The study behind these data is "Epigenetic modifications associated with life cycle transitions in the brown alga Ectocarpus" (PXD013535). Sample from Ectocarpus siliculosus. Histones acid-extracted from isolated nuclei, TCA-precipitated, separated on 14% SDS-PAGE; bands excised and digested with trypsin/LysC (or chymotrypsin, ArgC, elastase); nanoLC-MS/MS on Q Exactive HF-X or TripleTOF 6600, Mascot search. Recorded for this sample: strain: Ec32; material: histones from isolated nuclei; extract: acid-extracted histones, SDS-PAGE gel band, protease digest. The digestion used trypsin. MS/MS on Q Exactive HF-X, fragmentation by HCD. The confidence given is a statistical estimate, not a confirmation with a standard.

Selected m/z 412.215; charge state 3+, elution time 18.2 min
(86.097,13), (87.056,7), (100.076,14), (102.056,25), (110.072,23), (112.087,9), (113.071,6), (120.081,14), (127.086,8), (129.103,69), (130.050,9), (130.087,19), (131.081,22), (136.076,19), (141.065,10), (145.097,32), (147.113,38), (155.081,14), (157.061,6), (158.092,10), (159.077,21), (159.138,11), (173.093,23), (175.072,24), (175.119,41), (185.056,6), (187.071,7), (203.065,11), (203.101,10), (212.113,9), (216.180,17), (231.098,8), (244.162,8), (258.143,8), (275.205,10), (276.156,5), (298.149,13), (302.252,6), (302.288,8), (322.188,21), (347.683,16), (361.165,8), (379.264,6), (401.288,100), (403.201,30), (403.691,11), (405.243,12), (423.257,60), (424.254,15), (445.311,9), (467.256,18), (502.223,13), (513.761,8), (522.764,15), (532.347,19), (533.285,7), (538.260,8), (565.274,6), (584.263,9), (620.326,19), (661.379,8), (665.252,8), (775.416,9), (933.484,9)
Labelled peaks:
- y1 +K, 147.11
- y2 +K, 275.21
- y4 +GL, 445.31
- y5 +S, 532.35
- y6 +E, 661.38
- y7 +N, 775.42
- y9 +GT, 933.48
- y9++, 467.26
- b2 +AT, 173.09
- y1-H2O, 129.10
- y1-NH3, 130.09
- y6-H2O++, 322.19
- y10-H2O++, 522.76
- b2-H2O, 155.08
- a2, 145.10
- int(SGL), 258.14
- imm(L/I), 86.10
- imm(N), 87.06
- imm(E), 102.06
Putative IDs:
1. ATEGTNESGLKK | confident, 99%
Modifications: none
Molecular formula: C50H87N15O21
Theoretical neutral mass: 1233.6201 Da
Explained intensity: 34%
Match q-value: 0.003
Source protein: glucose-6-phosphate 1-epimerase (Esi_0203_0052, D7FQL5)